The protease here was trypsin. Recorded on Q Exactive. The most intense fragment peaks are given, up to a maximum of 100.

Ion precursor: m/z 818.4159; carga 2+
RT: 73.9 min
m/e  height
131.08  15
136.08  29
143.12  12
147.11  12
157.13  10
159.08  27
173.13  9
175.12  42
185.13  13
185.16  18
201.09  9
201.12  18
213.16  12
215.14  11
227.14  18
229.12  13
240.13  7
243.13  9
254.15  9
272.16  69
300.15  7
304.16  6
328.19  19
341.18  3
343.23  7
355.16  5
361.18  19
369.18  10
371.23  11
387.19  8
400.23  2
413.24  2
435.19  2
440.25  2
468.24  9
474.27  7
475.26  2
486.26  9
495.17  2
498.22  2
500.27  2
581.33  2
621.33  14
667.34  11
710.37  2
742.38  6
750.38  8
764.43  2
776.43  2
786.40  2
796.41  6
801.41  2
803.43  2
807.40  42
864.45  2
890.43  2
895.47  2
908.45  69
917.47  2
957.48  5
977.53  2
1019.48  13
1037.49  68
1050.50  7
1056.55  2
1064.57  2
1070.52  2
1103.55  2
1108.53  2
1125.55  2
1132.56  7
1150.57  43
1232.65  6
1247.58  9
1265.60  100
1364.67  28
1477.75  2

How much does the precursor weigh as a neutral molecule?
The calculation (m/z − 1.00728) × 2 returns 1634.817 Da.

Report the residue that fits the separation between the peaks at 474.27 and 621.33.
The difference is 147.06, which corresponds to phenylalanine (F), residue mass 147.07.

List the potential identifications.
SALVDLETGEFIGER 0.99

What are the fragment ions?
y11 (1265.60), b3 (272.16), y8 (908.45), y9 (1037.49), y10 (1150.57), y1 (175.12), y7 (807.40), y12 (1364.67), b2 (159.08), y3 (361.18), int LVD (328.19), int LV-CO (185.16), int DL-CO (201.12), a2 (131.08), y5 (621.33), y9-H2O (1019.48), int DL (229.12), int AL (185.13), int LV (213.16), b4 (371.23), int LE-CO (215.14), int AL-CO (157.13), b5 (486.26), b5-H2O (468.24), int LE (243.13), y11-H2O (1247.58), b3-H2O (254.15), y6 (750.38), a4 (343.23), y10-H2O (1132.56), y4 (474.27), int IGE (300.15), y2 (304.16), b7-H2O (710.37), y13 (1477.75), int TGEF (435.19), y8-H2O (890.43), b6-H2O (581.33)